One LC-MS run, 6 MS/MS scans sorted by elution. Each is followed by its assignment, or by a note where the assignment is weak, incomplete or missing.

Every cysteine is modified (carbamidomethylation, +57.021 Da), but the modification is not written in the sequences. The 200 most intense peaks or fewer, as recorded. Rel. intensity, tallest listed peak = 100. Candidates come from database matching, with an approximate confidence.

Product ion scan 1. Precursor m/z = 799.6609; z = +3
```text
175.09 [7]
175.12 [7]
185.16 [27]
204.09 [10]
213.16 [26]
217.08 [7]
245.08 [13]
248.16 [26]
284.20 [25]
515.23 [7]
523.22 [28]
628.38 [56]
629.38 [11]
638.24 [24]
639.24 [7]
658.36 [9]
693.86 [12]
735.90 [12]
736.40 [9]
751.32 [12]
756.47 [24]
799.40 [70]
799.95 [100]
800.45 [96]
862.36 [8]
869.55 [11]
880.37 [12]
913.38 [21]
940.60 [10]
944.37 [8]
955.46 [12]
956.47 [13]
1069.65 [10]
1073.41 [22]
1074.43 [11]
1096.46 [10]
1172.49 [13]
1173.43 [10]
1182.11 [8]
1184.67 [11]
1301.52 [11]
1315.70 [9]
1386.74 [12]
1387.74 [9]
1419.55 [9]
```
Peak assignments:
248.16  y2 +TK
523.22  y4 +CD
638.24  y5 +D
751.32  y6 +L
880.37  y7 +E
1096.46  y9 +TD
944.37  b8
1172.49  b10 +LD
1301.52  b11 +E
862.36  y7-H2O
Possible identities:
  VCN(-nh3)GVRDCLDETDELDCDTK [35%]
Neutral mass: 2395.961 Da

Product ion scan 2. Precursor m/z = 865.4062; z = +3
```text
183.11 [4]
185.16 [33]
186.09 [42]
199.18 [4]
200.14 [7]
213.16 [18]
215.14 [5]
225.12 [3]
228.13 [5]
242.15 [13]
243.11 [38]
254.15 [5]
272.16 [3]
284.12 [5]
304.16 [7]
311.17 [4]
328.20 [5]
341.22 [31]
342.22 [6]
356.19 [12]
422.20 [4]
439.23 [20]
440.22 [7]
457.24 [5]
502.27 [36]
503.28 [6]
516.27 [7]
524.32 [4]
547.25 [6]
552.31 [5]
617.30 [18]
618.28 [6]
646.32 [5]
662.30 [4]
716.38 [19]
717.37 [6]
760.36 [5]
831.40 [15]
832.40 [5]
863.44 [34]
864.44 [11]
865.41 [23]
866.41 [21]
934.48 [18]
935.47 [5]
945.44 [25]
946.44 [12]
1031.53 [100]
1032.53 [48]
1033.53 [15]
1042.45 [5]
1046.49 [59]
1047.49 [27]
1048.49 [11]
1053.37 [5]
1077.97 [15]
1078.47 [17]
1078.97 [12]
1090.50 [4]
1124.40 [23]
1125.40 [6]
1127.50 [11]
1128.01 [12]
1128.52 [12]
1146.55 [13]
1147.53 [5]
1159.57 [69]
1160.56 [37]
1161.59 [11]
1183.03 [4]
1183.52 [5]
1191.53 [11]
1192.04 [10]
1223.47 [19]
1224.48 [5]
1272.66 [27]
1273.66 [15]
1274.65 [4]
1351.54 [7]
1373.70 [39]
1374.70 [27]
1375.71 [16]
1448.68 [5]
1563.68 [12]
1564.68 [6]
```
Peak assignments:
502.27  y4
617.30  y5 +D
716.38  y6 +V
863.44  y7 +F
934.48  y8 +A
1031.53  y9 +P
516.27  y9²⁺
1146.55  y10 +D
1042.45  y18²⁺
1077.97  y19²⁺ +A
1127.50  y20²⁺ +V
1191.53  y21²⁺ +Q
213.16  b2 +VL
341.22  b3 +Q
1448.68  b13
1563.68  b14 +D
1183.03  y21-NH3²⁺
185.16  a2
865.41  prec³⁺
200.14  int. QV-CO
228.13  int. QV
242.15  int. LQ
284.12  int. DPA
342.22  b3 iso1
503.28  y4 iso1
864.44  y7 iso1
1032.53  y9 iso1
1033.53  y9 iso2
1128.01  y20²⁺ iso1
1564.68  b14 iso1
Possible identities:
  VLQVAQQEAENSEDPAFVDNVNR and a sodium ion in place of a proton (+21.982 Da), position not fixed by the fragments [90%]
Taxon: Dreissena polymorpha
Neutral mass: 2593.197 Da

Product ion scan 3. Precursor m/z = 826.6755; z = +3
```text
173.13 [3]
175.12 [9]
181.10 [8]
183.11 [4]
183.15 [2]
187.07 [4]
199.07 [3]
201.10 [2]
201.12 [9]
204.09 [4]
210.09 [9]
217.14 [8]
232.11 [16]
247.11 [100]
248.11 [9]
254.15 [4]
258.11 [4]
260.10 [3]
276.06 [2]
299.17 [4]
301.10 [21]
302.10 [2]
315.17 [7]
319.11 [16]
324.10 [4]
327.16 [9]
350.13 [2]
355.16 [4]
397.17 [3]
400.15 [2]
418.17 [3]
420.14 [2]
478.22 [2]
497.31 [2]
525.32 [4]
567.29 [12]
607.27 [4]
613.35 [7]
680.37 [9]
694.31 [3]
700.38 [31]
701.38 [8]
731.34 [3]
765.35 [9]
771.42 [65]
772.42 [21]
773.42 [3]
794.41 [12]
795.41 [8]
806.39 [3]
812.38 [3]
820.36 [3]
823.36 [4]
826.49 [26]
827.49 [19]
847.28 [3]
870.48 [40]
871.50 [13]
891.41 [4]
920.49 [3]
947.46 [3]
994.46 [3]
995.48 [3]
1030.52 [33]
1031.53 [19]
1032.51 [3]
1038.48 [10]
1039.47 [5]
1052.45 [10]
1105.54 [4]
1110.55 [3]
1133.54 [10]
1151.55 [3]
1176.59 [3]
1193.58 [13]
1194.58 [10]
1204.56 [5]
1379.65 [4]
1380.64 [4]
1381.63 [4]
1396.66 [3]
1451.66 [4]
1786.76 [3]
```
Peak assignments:
247.11  y2 +PM
613.35  y5 +RPL
700.38  y6 +S
771.42  y7 +A
870.48  y8 +V
1030.52  y9 +C
1193.58  y10 +Y
1379.65  y12 +GE
319.11  b3 +GTC
301.10  b3-H2O
847.28  b8-H2O
187.07  int. GE
232.11  int. CV-CO
258.11  int. AGE
260.10  int. CV
276.06  int. CD
324.10  int. YC
350.13  int. GEY
420.14  int. CVC
248.11  y2 iso1
302.10  b3-H2O iso1
772.42  y7 iso1
773.42  y7 iso2
1031.53  y9 iso1
1194.58  y10 iso1
Possible identities:
  GTCVCDDGYAGEYCVASRPLPM [90%]
Theoretical neutral mass: 2477.0120 Da
Share of listed intensity explained: 56%
Neutral mass: 2477.005 Da

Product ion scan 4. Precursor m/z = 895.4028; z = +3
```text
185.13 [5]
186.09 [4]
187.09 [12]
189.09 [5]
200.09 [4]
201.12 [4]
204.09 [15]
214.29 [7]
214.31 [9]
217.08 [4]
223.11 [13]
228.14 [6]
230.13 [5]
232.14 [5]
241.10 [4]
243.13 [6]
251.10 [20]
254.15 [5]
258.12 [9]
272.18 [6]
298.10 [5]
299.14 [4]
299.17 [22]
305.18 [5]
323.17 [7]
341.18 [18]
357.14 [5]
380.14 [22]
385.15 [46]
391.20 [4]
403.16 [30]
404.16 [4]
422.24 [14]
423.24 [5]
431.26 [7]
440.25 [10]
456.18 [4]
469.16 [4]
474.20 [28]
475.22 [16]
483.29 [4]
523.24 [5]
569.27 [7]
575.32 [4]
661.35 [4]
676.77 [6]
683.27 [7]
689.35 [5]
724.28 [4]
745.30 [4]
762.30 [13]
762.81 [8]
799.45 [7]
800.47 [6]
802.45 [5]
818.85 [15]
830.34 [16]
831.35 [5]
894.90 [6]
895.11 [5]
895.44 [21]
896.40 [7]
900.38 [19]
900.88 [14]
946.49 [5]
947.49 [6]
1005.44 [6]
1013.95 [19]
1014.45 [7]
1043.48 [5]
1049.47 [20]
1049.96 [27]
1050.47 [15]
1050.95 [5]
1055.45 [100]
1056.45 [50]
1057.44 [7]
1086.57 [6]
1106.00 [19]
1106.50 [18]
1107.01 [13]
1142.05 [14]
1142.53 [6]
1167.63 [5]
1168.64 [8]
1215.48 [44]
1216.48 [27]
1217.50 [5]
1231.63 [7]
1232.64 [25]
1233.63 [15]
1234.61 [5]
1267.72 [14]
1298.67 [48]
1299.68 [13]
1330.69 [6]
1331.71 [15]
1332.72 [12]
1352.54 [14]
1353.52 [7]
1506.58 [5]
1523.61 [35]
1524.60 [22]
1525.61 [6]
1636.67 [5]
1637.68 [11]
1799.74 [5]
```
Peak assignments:
232.14  y2 +GR
523.24  y5 +N(-nh3)GH
683.27  y6 +C
830.34  y7 +F
1055.45  y9 +PQ
1215.48  y10 +C
1352.54  y11 +H
676.77  y11²⁺
1523.61  y13 +GN
762.30  y13²⁺
1636.67  y14 +I
818.85  y14²⁺
1799.74  y15 +Y
900.38  y15²⁺
1013.95  y17²⁺ +NL
1049.47  y18²⁺ +A
1106.00  y19²⁺ +L
217.08  b2 +DT
403.16  b3 +W
474.20  b4 +A
1506.58  y13-NH3
1005.44  y17-NH3²⁺
385.15  b3-H2O
456.18  b4-H2O
569.27  b5-H2O
189.09  a2
185.13  int. AL
186.09  int. AN
228.14  int. NL
230.13  int. WA-CO
258.12  int. WA
298.10  int. HC
299.17  int. LAN
391.20  int. NLY
469.16  int. GNHC
762.81  y13²⁺ iso1
900.88  y15²⁺ iso1
1014.45  y17²⁺ iso1
1049.96  y18²⁺ iso1
1050.47  y18²⁺ iso2
1056.45  y9 iso1
1057.44  y9 iso2
1106.50  y19²⁺ iso1
1107.01  y19²⁺ iso2
1216.48  y10 iso1
1524.60  y13 iso1
1525.61  y13 iso2
Possible identities:
  DTWALANLYIGNHCPQFCN(-nh3)GHGR [70%]
Neutral mass: 2683.187 Da

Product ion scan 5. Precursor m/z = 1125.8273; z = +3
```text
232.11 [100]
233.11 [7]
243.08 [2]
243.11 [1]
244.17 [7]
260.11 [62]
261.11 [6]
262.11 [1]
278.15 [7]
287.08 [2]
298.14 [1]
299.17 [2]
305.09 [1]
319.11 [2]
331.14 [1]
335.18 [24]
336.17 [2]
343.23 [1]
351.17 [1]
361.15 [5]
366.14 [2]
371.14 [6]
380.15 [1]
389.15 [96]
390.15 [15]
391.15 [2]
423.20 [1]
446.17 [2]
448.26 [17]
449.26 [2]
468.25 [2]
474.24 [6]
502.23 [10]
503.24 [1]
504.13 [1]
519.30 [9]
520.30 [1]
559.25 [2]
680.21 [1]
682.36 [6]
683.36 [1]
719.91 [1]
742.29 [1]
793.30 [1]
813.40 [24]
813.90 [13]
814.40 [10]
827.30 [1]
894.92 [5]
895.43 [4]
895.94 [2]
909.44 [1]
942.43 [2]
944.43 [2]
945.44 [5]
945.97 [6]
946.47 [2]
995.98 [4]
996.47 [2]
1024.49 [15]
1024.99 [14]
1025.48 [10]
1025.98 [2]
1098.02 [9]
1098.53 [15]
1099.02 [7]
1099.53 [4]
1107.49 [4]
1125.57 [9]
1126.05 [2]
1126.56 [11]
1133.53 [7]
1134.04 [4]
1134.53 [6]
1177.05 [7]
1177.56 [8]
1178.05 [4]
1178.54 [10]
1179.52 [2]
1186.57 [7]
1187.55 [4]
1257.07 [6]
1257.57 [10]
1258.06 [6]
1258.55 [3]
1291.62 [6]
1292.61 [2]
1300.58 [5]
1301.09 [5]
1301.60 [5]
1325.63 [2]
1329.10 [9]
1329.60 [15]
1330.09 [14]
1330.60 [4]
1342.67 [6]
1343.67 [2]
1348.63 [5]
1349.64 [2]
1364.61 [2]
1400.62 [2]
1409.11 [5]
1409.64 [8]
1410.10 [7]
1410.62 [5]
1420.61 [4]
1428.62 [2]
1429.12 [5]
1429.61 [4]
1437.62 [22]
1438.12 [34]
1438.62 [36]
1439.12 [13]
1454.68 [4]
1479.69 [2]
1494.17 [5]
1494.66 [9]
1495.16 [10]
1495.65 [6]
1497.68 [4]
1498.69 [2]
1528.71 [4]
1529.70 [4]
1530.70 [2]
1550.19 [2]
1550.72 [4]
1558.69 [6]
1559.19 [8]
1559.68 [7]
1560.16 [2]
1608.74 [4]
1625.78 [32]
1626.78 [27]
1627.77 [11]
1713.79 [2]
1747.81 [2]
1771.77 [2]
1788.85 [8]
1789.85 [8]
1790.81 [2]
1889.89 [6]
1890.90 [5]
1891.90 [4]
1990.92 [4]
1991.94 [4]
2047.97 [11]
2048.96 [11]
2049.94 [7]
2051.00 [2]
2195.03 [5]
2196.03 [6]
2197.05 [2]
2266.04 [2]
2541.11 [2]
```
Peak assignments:
278.15  y2 +MK
335.18  y3 +G
448.26  y4 +L
519.30  y5 +A
682.36  y6 +Y
1625.78  y14
813.40  y14²⁺
1788.85  y15 +Y
894.92  y15²⁺
1889.89  y16 +T
945.44  y16²⁺
1990.92  y17 +T
995.98  y17²⁺
2047.97  y18 +G
1024.49  y18²⁺
2195.03  y19 +F
1098.02  y19²⁺
2266.04  y20 +A
1133.53  y20²⁺
1177.05  y21²⁺ +S
1257.07  y22²⁺ +C
1300.58  y23²⁺ +S
1329.10  y24²⁺ +G
1409.11  y25²⁺ +C
1437.62  y26²⁺ +G
1494.17  y27²⁺ +I
1558.69  y28²⁺ +E
260.11  b2 +CV
389.15  b3 +E
502.23  b4 +I
559.25  b5 +G
1429.12  b25²⁺
1608.74  y14-NH3
1400.62  y25-NH3²⁺
1428.62  y26-H2O²⁺
1550.19  y28-NH3²⁺
371.14  b3-H2O
232.11  a2
361.15  a3
474.24  a4
287.08  int. CGS-H2O
305.09  int. CGS
319.11  int. CSA
233.11  a2 iso1
261.11  b2 iso1
336.17  y3 iso1
390.15  b3 iso1
449.26  y4 iso1
503.24  b4 iso1
520.30  y5 iso1
683.36  y6 iso1
813.90  y14²⁺ iso1
814.40  y14²⁺ iso2
895.43  y15²⁺ iso1
996.47  y17²⁺ iso1
1024.99  y18²⁺ iso1
1025.48  y18²⁺ iso2
1025.98  y18²⁺ iso3
1098.53  y19²⁺ iso1
1134.04  y20²⁺ iso1
1134.53  y20²⁺ iso2
1177.56  y21²⁺ iso1
1257.57  y22²⁺ iso1
1258.06  y22²⁺ iso2
1258.55  y22²⁺ iso3
1301.09  y23²⁺ iso1
1301.60  y23²⁺ iso2
1329.60  y24²⁺ iso1
1330.09  y24²⁺ iso2
1330.60  y24²⁺ iso3
1438.12  y26²⁺ iso1
1438.62  y26²⁺ iso2
1439.12  y26²⁺ iso3
1494.66  y27²⁺ iso1
1495.16  y27²⁺ iso2
1495.65  y27²⁺ iso3
1559.19  y28²⁺ iso1
1559.68  y28²⁺ iso2
1626.78  y14 iso1
1789.85  y15 iso1
1890.90  y16 iso1
1891.90  y16 iso2
1991.94  y17 iso1
2048.96  y18 iso1
2196.03  y19 iso1
2197.05  y19 iso2
Possible identities:
  CVEIGCGSCSAFGTTYP(ox)GERP(ox)FEVYALGMK [75%]
Neutral mass: 3374.460 Da

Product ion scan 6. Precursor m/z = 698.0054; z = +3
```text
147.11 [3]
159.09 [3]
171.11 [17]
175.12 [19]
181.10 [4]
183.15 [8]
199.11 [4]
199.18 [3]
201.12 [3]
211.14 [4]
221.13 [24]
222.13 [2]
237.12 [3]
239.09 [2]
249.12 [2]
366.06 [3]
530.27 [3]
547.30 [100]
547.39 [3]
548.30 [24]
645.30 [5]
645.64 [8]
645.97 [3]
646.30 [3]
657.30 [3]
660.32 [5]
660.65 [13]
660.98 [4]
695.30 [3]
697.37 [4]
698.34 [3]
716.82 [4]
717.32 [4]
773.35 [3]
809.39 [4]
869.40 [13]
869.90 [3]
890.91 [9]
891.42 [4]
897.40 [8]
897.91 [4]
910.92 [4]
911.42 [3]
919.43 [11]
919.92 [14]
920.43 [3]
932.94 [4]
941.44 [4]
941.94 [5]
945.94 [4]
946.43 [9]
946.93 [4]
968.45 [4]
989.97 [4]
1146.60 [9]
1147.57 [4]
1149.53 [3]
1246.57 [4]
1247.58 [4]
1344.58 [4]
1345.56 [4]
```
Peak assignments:
175.12  y1 +R
547.30  y4 +PFQ
809.39  y13²⁺
890.91  y14²⁺ +Y
941.44  y15²⁺ +T
989.97  y16²⁺ +P
660.32  y16³⁺
211.14  b2 +IP
530.27  y4-NH3
645.30  y5-NH3
932.94  y15-NH3²⁺
183.15  a2
171.11  int. GL
181.10  int. PT-H2O
199.11  int. PT
548.30  y4 iso1
941.94  y15²⁺ iso1
Possible identities:
  IPTYLEQGLTLYDPFQR, carrying a calcium ion in place of two protons (+37.947 Da) at an undetermined site [40%]
Neutral mass: 2090.994 Da

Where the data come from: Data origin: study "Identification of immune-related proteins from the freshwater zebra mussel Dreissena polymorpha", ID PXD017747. Organism: Dreissena polymorpha. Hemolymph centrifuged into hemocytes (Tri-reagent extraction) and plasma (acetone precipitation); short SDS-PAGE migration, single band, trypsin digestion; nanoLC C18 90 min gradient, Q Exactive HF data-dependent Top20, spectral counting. Proteolytic enzyme: trypsin. Instrument for these spectra: Q Exactive HF.